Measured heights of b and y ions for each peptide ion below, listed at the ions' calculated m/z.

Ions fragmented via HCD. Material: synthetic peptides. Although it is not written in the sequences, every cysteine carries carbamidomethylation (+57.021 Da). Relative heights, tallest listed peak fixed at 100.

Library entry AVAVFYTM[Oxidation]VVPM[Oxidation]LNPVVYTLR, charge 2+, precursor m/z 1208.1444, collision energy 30
```text
• 1318.719=100 (y11)
• 242.150=29 (b3)
• 552.314=22 (y4)
• 1417.787=22 (y12)
• 847.504=20 (y7)
• 341.218=19 (b4)
• 899.433=18 (b8)
• 998.502=16 (b9)
• 171.113=11 (b2)
• 651.382=11 (y5)
• 961.547=10 (y8)
• 488.287=9 (b5)
• 389.251=8 (y3)
• 752.398=8 (b7)
• 1516.856=8 (y13)
• 175.119=6 (y1)
• 1074.631=6 (y9)
• 1097.570=5 (b10)
• 288.203=2 (y2)
• 659.863=2 (y11 2+)
• 1663.891=2 (y14)
• 1764.939=2 (y15)
```

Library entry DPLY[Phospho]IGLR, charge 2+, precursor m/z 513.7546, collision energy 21
```text
• 458.309=100 (y4)
• 701.338=100 (y5)
• 456.241=91 (y7 2+)
• 569.201=73 (b4)
• 407.715=58 (y6 2+)
• 814.422=49 (y6)
• 345.224=41 (y3)
• 326.171=39 (b3)
• 213.087=30 (b2)
• 682.285=18 (b5)
• 175.119=13 (y1)
• 288.203=12 (y2)
• 739.306=10 (b6)
• 852.390=7 (b7)
```

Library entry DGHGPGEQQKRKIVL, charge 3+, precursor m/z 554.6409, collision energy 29
```text
• 676.904=100 (y12 2+)
• 648.393=45 (y11 2+)
• 310.115=34 (b3)
• 367.136=20 (b4)
• 716.376=13 (b13 2+)
• 231.170=10 (y2)
• 132.102=9 (y1)
• 506.835=9 (y8 2+)
• 765.910=8 (b14 2+)
• 659.834=6 (b12 2+)
• 628.450=4 (y5)
• 650.253=4 (b7)
• 745.434=4 (y13 2+)
• 389.659=3 (b8 2+)
• 599.867=2 (y10 2+)
• 756.545=2 (y6)
• 884.604=2 (y7)
```

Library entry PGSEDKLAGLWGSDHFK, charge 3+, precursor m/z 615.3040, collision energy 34
```text
• 690.321=100 (y6)
• 876.400=82 (y7)
• 431.240=41 (y3)
• 147.113=39 (y1)
• 1046.505=35 (y9)
• 486.183=31 (b5)
• 614.278=31 (b6)
• 294.181=30 (y2)
• 155.081=28 (b2)
• 1117.542=28 (y10)
• 615.817=27 (y11 2+)
• 633.299=25 (y5)
• 968.505=22 (b10)
• 873.926=17 (y16 2+)
• 371.156=16 (b4)
• 855.421=15 (b9)
• 727.362=14 (b7)
• 242.114=12 (b3)
• 798.399=10 (b8)
• 989.484=10 (y8)
• 1230.627=10 (y11)
• 737.378=9 (y13 2+)
• 559.275=8 (y10 2+)
• 428.214=7 (b9 2+)
• 546.267=7 (y4)
• 679.864=7 (y12 2+)
• 707.336=7 (b14 2+)
• 364.185=5 (b7 2+)
• 438.704=5 (y7 2+)
• 801.899=5 (y14 2+)
• 484.756=4 (b10 2+)
• 577.796=4 (b11 2+)
• 606.306=4 (b12 2+)
• 845.415=4 (y15 2+)
• 345.664=3 (y6 2+)
• 399.703=3 (b8 2+)
• 775.865=3 (b15 2+)
```

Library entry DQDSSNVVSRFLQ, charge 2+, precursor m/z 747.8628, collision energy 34
```text
• 749.430=100 (y6)
• 244.093=76 (b2)
• 650.362=73 (y5)
• 147.076=66 (y1)
• 359.120=37 (b3)
• 962.542=33 (y8)
• 1049.574=32 (y9)
• 848.499=30 (y7)
• 1136.606=30 (y10)
• 1251.633=30 (y11)
• 260.160=21 (y2)
• 563.330=17 (y4)
• 446.152=11 (b4)
• 746.295=11 (b7)
• 544.752=9 (b10 2+)
• 1088.497=9 (b10)
• 1235.565=8 (b11)
• 647.227=5 (b6)
• 1348.649=4 (b12)
• 533.184=3 (b5)
• 407.229=2 (y3)
```

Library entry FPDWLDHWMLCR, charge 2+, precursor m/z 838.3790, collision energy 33
```text
• 765.353=100 (y5)
• 902.412=74 (y6)
• 764.845=72 (y11 2+)
• 1017.439=60 (y7)
• 658.805=42 (y9 2+)
• 1130.523=37 (y8)
• 360.155=24 (b3)
• 579.274=24 (y4)
• 659.319=24 (b5)
• 716.318=23 (y10 2+)
• 1431.630=21 (y10)
• 448.234=16 (y3)
• 1316.603=15 (y9)
• 175.119=14 (y1)
• 774.346=12 (b6)
• 335.150=10 (y2)
• 546.235=10 (b4)
• 245.128=8 (b2)
• 451.710=8 (y6 2+)
• 911.405=7 (b7)
• 509.223=3 (y7 2+)
• 565.765=3 (y8 2+)
• 1097.484=2 (b8)
• 1228.524=2 (b9)
```